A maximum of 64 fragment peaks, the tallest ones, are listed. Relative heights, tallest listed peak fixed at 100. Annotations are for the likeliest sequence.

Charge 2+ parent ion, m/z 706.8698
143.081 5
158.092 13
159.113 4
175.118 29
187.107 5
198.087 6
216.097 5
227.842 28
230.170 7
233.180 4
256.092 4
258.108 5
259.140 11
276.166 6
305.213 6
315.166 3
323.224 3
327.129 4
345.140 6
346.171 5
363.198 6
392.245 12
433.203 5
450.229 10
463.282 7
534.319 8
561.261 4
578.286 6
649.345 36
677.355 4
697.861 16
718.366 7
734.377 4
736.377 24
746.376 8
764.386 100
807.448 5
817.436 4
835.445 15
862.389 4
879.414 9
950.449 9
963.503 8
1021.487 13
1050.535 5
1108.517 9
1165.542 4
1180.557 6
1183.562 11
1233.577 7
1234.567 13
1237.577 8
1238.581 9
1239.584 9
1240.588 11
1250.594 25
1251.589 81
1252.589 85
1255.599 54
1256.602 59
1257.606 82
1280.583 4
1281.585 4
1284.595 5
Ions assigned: 175.118 (y1 +R), 276.166 (y2 +T), 363.198 (y3 +S), 450.229 (y4 +S), 578.286 (y5 +Q), 677.355 (y6 +V), 764.386 (y7 +S), 879.414 (y8 +D), 950.449 (y9 +A), 1021.487 (y10 +A), 392.245 (b1 +(tmtpro)-S), 463.282 (b2 +A), 534.319 (b3 +A), 649.345 (b4 +D), 736.377 (b5 +S), 835.445 (b6 +V), 963.503 (b7 +Q), 1050.535 (b8 +S), 158.092 (y1-NH3), 259.140 (y2-NH3), 346.171 (y3-NH3), 433.203 (y4-NH3), 561.261 (y5-NH3), 746.376 (y7-H2O), 862.389 (y8-NH3), 718.366 (b5-H2O), 817.436 (b6-H2O), 807.448 (a6), 697.861 (parent-H2O++), 258.108 (AAD internal), 315.166 (SVQ internal), 345.140 (AADS internal), 305.213 (whole tag)
Putative IDs:
#1 (tmtpro)-SAADSVQSSTR - 99%
Precursor mass error: +1.6 ppm | Share of listed intensity explained: 42% | Taxon: Homo sapiens | Precursor neutral mass: 1411.725 Da

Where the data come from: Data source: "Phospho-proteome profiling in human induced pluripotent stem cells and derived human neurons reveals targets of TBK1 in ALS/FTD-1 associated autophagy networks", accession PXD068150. The sample was sourced from Homo sapiens. Experimental condition: method: TMTpro 18-plex, Orbitrap HCD MS2. Proteins were digested with trypsin. Method used for fragmentation: HCD.